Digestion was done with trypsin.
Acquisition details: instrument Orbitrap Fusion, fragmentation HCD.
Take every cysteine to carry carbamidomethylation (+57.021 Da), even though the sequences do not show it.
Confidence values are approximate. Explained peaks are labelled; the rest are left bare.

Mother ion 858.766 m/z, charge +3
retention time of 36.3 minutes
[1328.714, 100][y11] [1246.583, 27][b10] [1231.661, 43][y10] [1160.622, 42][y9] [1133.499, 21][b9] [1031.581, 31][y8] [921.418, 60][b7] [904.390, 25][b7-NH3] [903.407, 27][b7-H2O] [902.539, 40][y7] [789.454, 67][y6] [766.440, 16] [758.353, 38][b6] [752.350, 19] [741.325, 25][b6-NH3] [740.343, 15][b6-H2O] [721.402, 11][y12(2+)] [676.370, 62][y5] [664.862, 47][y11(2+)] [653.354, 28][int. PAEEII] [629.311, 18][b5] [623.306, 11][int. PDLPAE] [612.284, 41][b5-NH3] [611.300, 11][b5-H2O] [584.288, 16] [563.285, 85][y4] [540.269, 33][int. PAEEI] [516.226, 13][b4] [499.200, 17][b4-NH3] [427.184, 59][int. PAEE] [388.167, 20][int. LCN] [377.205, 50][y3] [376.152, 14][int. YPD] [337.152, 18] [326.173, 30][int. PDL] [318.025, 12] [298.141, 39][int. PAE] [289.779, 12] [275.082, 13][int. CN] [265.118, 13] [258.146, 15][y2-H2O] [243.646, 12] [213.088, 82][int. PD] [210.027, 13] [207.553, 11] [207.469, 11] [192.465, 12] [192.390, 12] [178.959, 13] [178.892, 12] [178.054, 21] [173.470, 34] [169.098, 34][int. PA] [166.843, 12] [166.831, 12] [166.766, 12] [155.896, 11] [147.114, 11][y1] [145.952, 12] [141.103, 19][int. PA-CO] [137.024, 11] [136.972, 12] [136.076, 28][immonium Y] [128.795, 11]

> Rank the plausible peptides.
QLCNIEYPDLPAEEIILWTEK
Assignment confidence: almost certain, 99%

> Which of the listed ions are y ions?
y1, y3, y4, y5, y6, y7, y8, y9, y10, y11 and y12.

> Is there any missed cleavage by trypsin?
Missed cleavages: none.